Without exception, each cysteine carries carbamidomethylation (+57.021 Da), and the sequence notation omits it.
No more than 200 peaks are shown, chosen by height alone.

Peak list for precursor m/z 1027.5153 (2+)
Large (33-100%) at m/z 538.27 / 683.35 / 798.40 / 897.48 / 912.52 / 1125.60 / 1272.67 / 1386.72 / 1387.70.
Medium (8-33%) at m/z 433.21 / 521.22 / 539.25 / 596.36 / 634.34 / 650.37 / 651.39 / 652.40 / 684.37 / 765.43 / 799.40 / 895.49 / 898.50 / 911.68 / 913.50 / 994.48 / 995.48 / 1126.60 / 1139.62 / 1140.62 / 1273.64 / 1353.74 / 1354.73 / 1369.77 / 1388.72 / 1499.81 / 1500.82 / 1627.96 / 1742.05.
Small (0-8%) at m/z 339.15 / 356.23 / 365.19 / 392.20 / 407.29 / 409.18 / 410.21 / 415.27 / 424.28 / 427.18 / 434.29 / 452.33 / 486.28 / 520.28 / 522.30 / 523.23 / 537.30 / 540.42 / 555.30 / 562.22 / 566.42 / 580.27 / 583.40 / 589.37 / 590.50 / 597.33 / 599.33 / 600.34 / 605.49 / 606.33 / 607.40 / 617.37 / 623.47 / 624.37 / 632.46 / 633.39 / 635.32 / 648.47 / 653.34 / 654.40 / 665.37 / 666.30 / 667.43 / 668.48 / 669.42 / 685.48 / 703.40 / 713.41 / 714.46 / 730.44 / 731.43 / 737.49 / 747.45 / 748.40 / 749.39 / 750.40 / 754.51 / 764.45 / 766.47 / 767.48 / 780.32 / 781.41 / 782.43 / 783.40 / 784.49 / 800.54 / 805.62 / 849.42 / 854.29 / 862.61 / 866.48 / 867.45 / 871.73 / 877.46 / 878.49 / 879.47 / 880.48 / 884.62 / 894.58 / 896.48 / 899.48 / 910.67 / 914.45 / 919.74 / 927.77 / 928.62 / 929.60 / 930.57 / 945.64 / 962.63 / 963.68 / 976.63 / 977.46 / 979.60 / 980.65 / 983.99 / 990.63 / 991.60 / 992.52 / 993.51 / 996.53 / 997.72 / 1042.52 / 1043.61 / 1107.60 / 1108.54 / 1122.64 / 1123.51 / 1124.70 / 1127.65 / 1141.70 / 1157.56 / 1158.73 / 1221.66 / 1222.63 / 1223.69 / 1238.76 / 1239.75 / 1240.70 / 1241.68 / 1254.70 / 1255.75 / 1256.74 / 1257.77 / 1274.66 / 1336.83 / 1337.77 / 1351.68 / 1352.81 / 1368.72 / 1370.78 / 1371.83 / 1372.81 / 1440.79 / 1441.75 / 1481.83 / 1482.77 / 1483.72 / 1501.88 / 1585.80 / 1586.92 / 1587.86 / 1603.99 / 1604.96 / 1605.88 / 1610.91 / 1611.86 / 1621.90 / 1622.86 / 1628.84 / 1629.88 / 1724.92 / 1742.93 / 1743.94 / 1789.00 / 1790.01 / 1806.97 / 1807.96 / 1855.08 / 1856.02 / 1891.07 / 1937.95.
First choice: QALNQINFIDVDSYGQTK
Confidence: 99%
Next best: n/a
Elemental formula: C90H140N24O31
Theoretical neutral mass: 2053.0116 Da
Precursor error: +2.1 ppm
Intensity explained: 75%
Bonds covered: 12 of 17
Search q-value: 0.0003
From protein: Thioredoxin reductase (trxB, Q601C1)
Position in protein: 251-268
Observed mass: 2053.016 Da
Order not fixed by the main ion series: Q1-L3, G15-K18
Peaks accounted for: 409.18 is b4-H2O, 410.21 is b4-NH3, 433.21 is y4, 434.29 is y4 isotope, 537.30 is b5-H2O, 538.27 is b5-NH3, 539.25 is b5-NH3 isotope, 555.30 is b5, 596.36 is y5, 597.33 is y5 isotope, 650.37 is b6-H2O, 651.39 is b6-NH3, 652.40 is b6-NH3 isotope, 665.37 is y6-H2O, 668.48 is b6, 669.42 is b6 isotope, 683.35 is y6, 684.37 is y6 isotope, 764.45 is b7-H2O, 765.43 is b7-NH3, 766.47 is b7-NH3 isotope, 781.41 is y7-NH3, 798.40 is y7, 799.40 is y7 isotope, 879.47 is y8-H2O, 897.48 is y8, 898.50 is y8 isotope, 912.52 is b8-NH3, 913.50 is b8-NH3 isotope, 929.60 is b8, 930.57 is b8 isotope, 994.48 is y9-H2O, 995.48 is y9-NH3, 996.53 is y9-NH3 isotope, 1042.52 is b9, 1043.61 is b9 isotope, 1107.60 is y10-H2O, 1125.60 is y10, 1126.60 is y10 isotope, 1139.62 is b10-H2O, 1140.62 is b10-NH3, 1141.70 is b10-NH3 isotope, 1157.56 is b10, 1158.73 is b10 isotope, 1238.76 is b11-H2O, 1239.75 is b11-NH3, 1240.70 is b11-NH3 isotope, 1254.70 is y11-H2O, 1255.75 is y11-H2O isotope, 1256.74 is b11, 1257.77 is b11 isotope, 1272.67 is y11, 1273.64 is y11 isotope, 1353.74 is b12-H2O, 1368.72 is y12-H2O, 1369.77 is y12-NH3, 1370.78 is y12-NH3 isotope, 1386.72 is y12, 1387.70 is y12 isotope, 1440.79 is b13-H2O, 1481.83 is y13-H2O, 1482.77 is y13-NH3, 1483.72 is y13-NH3 isotope, 1499.81 is y13, 1500.82 is y13 isotope, 1610.91 is y14-NH3, 1611.86 is y14-NH3 isotope, 1621.90 is b14, 1622.86 is b14 isotope, 1627.96 is y14, 1628.84 is y14 isotope, 1724.92 is y15-NH3, 1742.05 is y15, 1742.93 is y15 isotope

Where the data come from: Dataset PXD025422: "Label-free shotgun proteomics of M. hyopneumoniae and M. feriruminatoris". The study's record names Mesomycoplasma hyopneumoniae 232 and Mycoplasma feriruminatoris. Recorded for this sample: strain: 232; material: cells; medium: Hayflick medium without glucose with 0.5% sodium pyruvate; time: 48 h growth. The protein sample was treated with trypsin for digestion. The instrument was LTQ Orbitrap Velos, and the fragmentation method was CID. MS2 resolution: low (0.5 m/z tolerance).